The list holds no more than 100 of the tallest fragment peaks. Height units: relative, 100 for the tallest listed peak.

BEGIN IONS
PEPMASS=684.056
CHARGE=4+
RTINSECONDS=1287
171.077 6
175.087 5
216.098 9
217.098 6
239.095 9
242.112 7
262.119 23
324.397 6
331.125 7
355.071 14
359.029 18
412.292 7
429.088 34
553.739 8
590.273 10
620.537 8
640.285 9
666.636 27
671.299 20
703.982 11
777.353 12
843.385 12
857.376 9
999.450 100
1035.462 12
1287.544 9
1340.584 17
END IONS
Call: FNTSASQPSESKEPHAEESSEAMPR - tentative
What each peak is: 216.098 int. NT, 262.119 b2, 553.739 y10^2, 666.636 y18^3, 777.353 y7, 999.450 y18^2, 1340.584 y12

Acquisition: The biological material was derived from Arabidopsis thaliana. enzyme=trypsin.